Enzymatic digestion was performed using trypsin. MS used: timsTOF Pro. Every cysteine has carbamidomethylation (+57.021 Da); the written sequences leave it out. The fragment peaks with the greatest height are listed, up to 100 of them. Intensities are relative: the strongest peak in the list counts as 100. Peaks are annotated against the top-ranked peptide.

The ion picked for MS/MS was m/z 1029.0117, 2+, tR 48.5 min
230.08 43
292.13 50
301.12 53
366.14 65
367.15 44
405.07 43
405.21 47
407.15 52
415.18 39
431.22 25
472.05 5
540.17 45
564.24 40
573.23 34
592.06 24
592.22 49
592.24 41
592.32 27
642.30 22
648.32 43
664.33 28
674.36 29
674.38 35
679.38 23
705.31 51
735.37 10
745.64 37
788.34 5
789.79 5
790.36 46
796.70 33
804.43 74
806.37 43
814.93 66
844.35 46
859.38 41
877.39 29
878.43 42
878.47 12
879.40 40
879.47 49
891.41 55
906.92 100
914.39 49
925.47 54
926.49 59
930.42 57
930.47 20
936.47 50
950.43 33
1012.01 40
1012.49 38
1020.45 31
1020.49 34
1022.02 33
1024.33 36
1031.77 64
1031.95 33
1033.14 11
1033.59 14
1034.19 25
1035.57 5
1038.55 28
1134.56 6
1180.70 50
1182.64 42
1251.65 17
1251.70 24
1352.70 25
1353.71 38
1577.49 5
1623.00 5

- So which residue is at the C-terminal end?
  It is lysine (K).

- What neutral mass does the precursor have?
  The neutral mass is 2056.009 Da, from (m/z − 1.00728) × 2.

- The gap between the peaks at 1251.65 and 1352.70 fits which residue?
  The match is threonine (T): gap 101.05, residue mass 101.05.

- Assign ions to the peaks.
  y_6 at 674.38; y_8 at 925.47; y_9 at 1038.55; y_12 at 1251.65; y_13 at 1352.70; y_15^2 at 814.93; y_17^2 at 936.47; b_3 at 301.12; b_5 at 592.24; b_6 at 705.31; b_7 at 806.37; b_8 at 877.39; b_7-H2O at 788.34; b_8-H2O at 859.38; b_9-H2O at 930.42; precursor-NH3^2 at 1020.49; internal-QYL at 405.21; internal-DQY at 407.15; internal-DEAV at 415.18

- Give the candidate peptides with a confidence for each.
  ANDQYLTAAAIHNLDEAVK
Assignment confidence: 98%

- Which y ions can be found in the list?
  y6, y8, y9, y12, y13, y15 and y17.